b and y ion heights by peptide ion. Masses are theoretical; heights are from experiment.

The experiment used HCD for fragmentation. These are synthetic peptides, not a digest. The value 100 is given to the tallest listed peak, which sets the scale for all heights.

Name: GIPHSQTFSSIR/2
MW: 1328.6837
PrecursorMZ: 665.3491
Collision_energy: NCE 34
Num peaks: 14
171.113 29 b2
175.119 86 y1
268.166 100 b3
288.203 25 y2
361.185 8 b7²⁺
375.235 7 y3
531.770 52 y9²⁺
580.296 31 y10²⁺
710.383 8 y6
838.442 21 y7
868.431 14 b8
925.474 84 y8
1062.533 11 y9
1159.585 13 y10

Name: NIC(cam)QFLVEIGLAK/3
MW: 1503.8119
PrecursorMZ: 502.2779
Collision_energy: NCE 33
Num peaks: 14
147.113 23 y1
218.150 36 y2
228.134 20 b2
331.234 16 y3
365.229 4 y7²⁺
388.165 26 b3
388.255 53 y4
501.340 63 y5
516.224 39 b4
630.382 91 y6
663.292 60 b5
729.451 100 y7
776.376 16 b6
842.535 12 y8

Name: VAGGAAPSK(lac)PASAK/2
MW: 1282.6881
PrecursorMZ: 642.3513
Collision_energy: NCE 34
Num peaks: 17
147.113 48 y1
171.113 17 b2
218.150 10 y2
228.134 2 b3
285.156 22 b4
305.182 4 y3
356.193 12 b5
427.230 5 b6
429.240 29 y8²⁺
464.759 6 y9²⁺
473.272 43 y5
673.388 8 y6
760.420 8 y7
857.473 100 y8
928.510 28 y9
1066.553 10 b12
1113.590 17 y12

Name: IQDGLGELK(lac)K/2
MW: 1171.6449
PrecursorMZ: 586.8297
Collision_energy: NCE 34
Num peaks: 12
147.113 15 y1
242.150 32 b2
347.229 35 y2
357.177 8 b3
414.198 6 b4
460.313 23 y3
589.356 8 y4
646.377 49 y5
759.461 8 y6
816.483 40 y7
931.509 100 y8
1059.568 10 y9

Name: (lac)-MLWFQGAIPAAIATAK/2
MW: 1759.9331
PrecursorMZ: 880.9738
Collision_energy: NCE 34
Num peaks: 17
147.113 25 y1
204.069 17 b1
218.150 12 y2
317.153 75 b2
319.198 16 y3
390.235 39 y4
503.232 44 b3
503.319 15 y5
574.356 12 y6
645.393 6 y7
742.446 100 y8
835.381 19 b6
855.530 17 y9
926.567 11 y10
983.588 37 y11
1111.647 9 y12
1258.715 10 y13

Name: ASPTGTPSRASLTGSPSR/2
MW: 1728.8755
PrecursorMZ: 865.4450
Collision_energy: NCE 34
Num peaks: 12
159.076 5 b2
175.119 44 y1
256.129 13 b3
262.151 8 y2
357.177 11 b4
414.198 29 b5
446.236 45 y4
503.257 100 y5
604.305 54 y6
642.831 5 b14²⁺
734.873 6 b16²⁺
875.458 5 y9